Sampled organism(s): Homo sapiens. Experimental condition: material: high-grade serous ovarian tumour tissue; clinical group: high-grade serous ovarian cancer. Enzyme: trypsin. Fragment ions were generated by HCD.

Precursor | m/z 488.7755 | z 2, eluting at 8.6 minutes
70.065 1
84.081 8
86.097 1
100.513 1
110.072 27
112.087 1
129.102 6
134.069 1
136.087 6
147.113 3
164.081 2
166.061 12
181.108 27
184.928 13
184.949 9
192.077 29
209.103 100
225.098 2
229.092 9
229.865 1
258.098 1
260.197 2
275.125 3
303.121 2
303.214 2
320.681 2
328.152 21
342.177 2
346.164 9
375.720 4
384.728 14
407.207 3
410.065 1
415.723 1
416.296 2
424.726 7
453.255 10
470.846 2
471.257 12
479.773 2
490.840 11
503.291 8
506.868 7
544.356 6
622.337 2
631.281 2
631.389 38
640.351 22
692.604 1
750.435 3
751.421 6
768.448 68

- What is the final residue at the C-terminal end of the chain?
  Lysine [K].

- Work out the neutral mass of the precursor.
  It comes to 975.536 Da, via (m/z − 1.00728) × 2.

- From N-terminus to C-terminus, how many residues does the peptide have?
  The peptide is 8 residues long.

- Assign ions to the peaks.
  147.113: y1 +K
303.214: y2 +R
416.296: y3 +L
544.356: y4 +Q
631.389: y5 +S
768.448: y6 +H
384.728: y6^2+
453.255: y7^2+ +H
209.103: b2 +AH
346.164: b3 +H
415.723: b7^2+
129.102: y1-18
750.435: y6-18
751.421: y6-17
375.720: y6-18^2+
328.152: b3-18
407.207: b7-17^2+
181.108: a2
479.773: parent-18^2+
225.098: internal-HS
275.125: internal-HH
84.081: immonium K-17
86.097: immonium L/I
110.072: immonium H
112.087: immonium R-17

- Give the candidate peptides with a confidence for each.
  AHHSQLRK (almost certain)

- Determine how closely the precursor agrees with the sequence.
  +0.2 ppm, based on a calculated m/z of 488.7754.

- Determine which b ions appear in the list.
  b2, b3 and b7.

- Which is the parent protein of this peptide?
  Brefeldin A-inhibited guanine nucleotide-exchange protein 1 (ARFGEF1, Q9Y6D6), residues 28 to 35.